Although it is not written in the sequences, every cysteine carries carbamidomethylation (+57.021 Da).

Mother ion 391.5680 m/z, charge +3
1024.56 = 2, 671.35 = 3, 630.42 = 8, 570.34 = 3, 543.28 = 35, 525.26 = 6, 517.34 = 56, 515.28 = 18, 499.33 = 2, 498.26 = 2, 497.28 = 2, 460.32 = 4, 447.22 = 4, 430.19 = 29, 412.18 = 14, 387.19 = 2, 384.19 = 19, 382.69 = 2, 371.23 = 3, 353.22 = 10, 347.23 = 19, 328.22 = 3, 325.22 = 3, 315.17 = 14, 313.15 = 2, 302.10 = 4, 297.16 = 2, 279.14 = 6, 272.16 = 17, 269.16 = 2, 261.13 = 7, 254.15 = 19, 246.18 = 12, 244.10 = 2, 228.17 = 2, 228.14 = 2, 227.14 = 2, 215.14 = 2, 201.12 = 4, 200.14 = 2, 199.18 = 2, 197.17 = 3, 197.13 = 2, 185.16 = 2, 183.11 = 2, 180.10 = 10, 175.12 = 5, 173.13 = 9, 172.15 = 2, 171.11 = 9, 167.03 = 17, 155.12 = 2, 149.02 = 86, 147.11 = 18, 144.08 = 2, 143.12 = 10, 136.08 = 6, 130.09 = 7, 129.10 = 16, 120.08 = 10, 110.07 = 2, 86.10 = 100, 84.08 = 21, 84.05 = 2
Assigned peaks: {"imm. K-NH3": 84.08, "imm. L/I": 86.10, "y1-H2O": 129.10, "y1-NH3": 130.09, "int. IG-CO": 143.12, "y1": 147.11, "int. IG": 171.11, "a2": 172.15, "int. TV-CO": 173.13, "b2-NH3": 183.11, "int. IT-H2O": 197.13, "b2": 200.14, "int. TV": 201.12, "int. IT": 215.14, "y2-H2O": 228.17, "y2": 246.18, "int. GIT-H2O": 254.15, "int. GIT": 272.16, "b3-H2O": 297.16, "int. ADD": 302.10, "b3": 315.17, "y3": 347.23, "int. GITV": 371.23, "b4-H2O": 412.18, "b4": 430.19, "y4": 460.32, "a5": 515.28, "y5": 517.34, "b5-H2O": 525.26, "b5": 543.28, "y6": 630.42}
Putative peptide: KADDIIGITVK
How sure: firm
Calculated mass: 1171.6812 Da | Intensity explained: 68% | Backbone bonds with an ion: 9 of 10 | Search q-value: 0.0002 | Measured neutral mass: 1171.682 Da

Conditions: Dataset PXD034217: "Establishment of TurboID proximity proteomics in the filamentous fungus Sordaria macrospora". Sample organism: Sordaria macrospora. The study establishes TurboID-based proximity labeling (BioID) in the filamentous fungus Sordaria macrospora, using the STRIPAK complex interactor SCI1 as bait. Four biological replicates of a deletion strain complemented with SCI1-TurboID and four of a control strain expressing free TurboID were biotin-boosted, and biotinylated proteins were affinity-enriched and quantified label-free. Sample details: material: mycelium; medium: Sordaria Westergaard's medium with 50 nM biotin and 40 mg/L arginine; time: 4 days growth; treatment: biotin boost 10 µM, 30 min; extract: biotin affinity purification (Strep-Tactin). Proteins were digested with trypsin. Data were collected on Q Exactive HF. Note that fragments of known charge are reported as if singly charged.